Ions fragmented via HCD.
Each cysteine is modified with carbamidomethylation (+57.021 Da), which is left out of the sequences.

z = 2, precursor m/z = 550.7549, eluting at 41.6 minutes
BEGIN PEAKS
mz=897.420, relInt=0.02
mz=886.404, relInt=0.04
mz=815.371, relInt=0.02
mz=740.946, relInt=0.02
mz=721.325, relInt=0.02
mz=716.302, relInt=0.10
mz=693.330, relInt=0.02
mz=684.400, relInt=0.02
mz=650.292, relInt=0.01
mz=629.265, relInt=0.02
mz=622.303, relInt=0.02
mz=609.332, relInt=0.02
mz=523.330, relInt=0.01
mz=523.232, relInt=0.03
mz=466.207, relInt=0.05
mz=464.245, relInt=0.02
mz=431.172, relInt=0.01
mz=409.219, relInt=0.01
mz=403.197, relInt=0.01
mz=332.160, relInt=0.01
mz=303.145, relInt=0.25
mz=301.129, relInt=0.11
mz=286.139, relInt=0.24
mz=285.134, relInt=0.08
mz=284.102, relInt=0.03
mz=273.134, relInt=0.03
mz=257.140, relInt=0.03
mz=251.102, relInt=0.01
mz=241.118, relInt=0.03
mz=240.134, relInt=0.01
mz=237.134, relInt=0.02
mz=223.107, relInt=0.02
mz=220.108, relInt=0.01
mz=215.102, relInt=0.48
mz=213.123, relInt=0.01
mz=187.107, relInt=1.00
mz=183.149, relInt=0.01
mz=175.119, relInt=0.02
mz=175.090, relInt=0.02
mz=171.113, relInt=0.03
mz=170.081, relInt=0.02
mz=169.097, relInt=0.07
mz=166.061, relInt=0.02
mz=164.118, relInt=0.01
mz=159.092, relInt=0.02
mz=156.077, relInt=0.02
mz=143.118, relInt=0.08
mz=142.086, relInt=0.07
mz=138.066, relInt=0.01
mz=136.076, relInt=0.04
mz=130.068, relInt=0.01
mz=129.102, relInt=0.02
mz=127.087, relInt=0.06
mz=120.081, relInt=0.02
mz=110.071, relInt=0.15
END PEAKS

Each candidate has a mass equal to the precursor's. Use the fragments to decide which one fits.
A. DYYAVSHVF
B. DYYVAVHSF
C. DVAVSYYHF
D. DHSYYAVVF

Answer: C
Matched b and y ions per candidate: 0 for A, 0 for B, 8 for C and 0 for D.

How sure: 99%
Assignments:
- 110.07: imm. H
- 120.08: imm. F
- 136.08: imm. Y
- 143.12: int(VA-CO)
- 171.11: int(VA)
- 187.11: a(2)
- 215.10: b(2)
- 223.11: int(SY-CO)
- 251.10: int(SY)
- 273.13: int(YH-CO)
- 285.13: y(2)-H2O
- 286.14: b(3)
- 301.13: int(YH)
- 303.15: y(2)
- 466.21: y(3)
- 629.27: y(4)
- 716.30: y(5)
- 815.37: y(6)
- 886.40: y(7)